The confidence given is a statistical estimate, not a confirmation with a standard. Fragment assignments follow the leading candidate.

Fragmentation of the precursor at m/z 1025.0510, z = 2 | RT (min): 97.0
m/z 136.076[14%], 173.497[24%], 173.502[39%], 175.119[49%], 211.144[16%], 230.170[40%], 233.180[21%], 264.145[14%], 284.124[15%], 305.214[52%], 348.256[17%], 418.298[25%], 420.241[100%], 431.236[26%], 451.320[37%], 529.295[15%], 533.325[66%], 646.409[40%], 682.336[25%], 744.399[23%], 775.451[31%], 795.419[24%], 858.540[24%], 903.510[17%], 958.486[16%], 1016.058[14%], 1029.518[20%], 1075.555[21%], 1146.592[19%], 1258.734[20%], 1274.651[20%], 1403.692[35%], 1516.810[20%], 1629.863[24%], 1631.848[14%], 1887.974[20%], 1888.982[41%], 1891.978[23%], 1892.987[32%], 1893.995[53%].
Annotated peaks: 175.119 y1 +R, 431.236 y4 +QAG, 744.399 y7 +ALE, 1075.555 y10 +TMV, 1146.592 y11 +A, 1274.651 y12 +Q, 1403.692 y13 +E, 1629.863 y15 +LI, 420.241 b1 +[TMTpro]-D, 533.325 b2 +L, 646.409 b3 +I, 775.451 b4 +E, 903.510 b5 +Q, 305.214 tag ion
Top hit: [TMTpro]-DLIEQATMVALEQAGR 0.99
Share of listed intensity explained: 46% | Backbone bonds with an ion: 9 of 15 | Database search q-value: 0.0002 | Measured neutral mass: 2048.087 Da

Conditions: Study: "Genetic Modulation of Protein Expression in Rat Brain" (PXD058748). Species: Rattus norvegicus. Sample details: material: whole brain. The proteins were cleaved with trypsin. Tandem mass spectra were obtained on Orbitrap Fusion by means of HCD fragmentation.